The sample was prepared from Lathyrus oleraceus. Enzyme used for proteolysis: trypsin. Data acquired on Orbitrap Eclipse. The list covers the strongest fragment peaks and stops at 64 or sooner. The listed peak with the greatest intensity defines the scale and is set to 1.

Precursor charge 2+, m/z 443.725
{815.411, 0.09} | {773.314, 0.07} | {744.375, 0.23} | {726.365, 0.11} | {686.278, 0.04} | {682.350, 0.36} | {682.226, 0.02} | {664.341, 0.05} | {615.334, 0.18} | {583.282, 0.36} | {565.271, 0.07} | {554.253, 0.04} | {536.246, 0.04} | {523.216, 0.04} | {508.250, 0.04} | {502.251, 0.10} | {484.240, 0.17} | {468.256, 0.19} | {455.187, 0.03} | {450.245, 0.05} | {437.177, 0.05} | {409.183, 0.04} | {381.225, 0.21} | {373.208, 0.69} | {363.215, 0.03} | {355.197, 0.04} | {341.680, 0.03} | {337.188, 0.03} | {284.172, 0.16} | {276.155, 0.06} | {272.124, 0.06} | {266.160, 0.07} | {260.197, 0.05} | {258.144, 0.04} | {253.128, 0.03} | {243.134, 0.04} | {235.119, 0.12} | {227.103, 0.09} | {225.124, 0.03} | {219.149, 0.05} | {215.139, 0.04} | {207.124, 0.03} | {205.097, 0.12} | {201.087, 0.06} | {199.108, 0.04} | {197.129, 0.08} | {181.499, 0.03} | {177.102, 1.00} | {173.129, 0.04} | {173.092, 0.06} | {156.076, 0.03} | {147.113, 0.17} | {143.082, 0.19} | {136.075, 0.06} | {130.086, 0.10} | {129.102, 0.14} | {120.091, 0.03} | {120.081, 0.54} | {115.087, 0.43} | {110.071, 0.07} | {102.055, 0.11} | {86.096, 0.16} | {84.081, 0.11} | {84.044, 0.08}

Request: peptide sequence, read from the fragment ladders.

The 2+ precursor ion, m/z 443.725, has neutral mass 885.435 Da.

In the y series, reading runs from the C-terminus and begins at water plus a proton (19.018):
y1 147.113: +128.095 = K
y2 284.172: +137.059 = H
y3 381.225: +97.053 = P
y4 468.256: +87.031 = S
y5 583.282: +115.026 = D
y6 682.350: +99.068 = V
From the last y ion to the whole peptide (MH+): 204.09 = possibly F + G (order not shown)

These steps get as far as [204.09 Da]VDSPHK, leaving the gaps open.

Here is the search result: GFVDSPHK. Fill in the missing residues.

204.09: GF, 204.090 by calculation
Total: 885.434 Da calculated, 885.435 Da from the precursor.

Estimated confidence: 99%
Fragment matches: 84.081 -> K-NH3 immonium; 110.071 -> H immonium; 120.081 -> F immonium; 129.102 -> y1-H2O+; 130.086 -> y1-NH3+; 147.113 -> y1+; 177.102 -> a2+; 205.097 -> b2+; 207.124 -> int(PH-CO); 235.119 -> int(PH); 266.160 -> y2-H2O+; 284.172 -> y2+; 341.680 -> y6++; 363.215 -> y3-H2O+; 381.225 -> y3+; 437.177 -> int(DSPH); 450.245 -> y4-H2O+; 468.256 -> y4+; 565.271 -> y5-H2O+; 583.282 -> y5+; 664.341 -> y6-H2O+; 682.350 -> y6+